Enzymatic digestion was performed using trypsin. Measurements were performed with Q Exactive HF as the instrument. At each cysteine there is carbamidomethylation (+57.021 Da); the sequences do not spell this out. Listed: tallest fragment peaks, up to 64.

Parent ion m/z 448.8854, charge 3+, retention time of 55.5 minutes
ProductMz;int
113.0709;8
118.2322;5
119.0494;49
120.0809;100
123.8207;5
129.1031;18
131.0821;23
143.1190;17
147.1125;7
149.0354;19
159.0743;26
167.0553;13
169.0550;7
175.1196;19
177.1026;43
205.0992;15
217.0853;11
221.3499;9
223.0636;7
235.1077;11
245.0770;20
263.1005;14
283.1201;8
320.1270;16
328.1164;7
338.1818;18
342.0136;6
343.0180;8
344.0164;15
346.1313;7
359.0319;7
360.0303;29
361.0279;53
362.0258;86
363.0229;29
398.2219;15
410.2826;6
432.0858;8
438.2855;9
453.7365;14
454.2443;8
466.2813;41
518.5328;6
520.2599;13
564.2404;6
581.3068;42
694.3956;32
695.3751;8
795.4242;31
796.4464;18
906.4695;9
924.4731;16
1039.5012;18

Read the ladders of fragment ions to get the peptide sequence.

A precursor at m/z 448.8854 with charge 3+ means a neutral mass of 1343.634 Da.

y ladder as read from the C-terminus, with water plus a proton (19.018) as the base:
y1 175.1196: +156.1018 = R
y2 338.1818: +163.0622 = Y
y3 466.2813: +128.0995 = K
y4 581.3068: +115.0255 = D
y5 694.3956: +113.0888 = L/I
y6 795.4242: +101.0286 = T
y7 924.4731: +129.0489 = E
y8 1039.5012: +115.0281 = D
Subtracting the last y ion from MH+: 305.14 = an open gap

That gives (305.14 Da)DETLDKYR; these steps do not settle the rest. L = Leu or Ile.

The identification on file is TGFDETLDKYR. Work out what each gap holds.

305.14 Da is TGF, whose residues add up to 305.138.
Total: 1343.636 Da calculated, 1343.634 Da from the precursor.

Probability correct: 99%
Peak labels: [(120.0809, "immonium F"), (131.0821, "a2+"), (159.0743, "b2+"), (175.1196, "y1+"), (177.1026, "internal GF-CO"), (205.0992, "internal GF"), (235.1077, "internal FD-CO"), (245.0770, "internal DE"), (263.1005, "internal FD"), (320.1270, "internal GFD"), (338.1818, "y2+"), (398.2219, "y6++"), (453.7365, "y7-H2O++"), (466.2813, "y3+"), (520.2599, "y8++"), (581.3068, "y4+"), (694.3956, "y5+"), (795.4242, "y6+"), (906.4695, "y7-H2O+"), (924.4731, "y7+"), (1039.5012, "y8+")]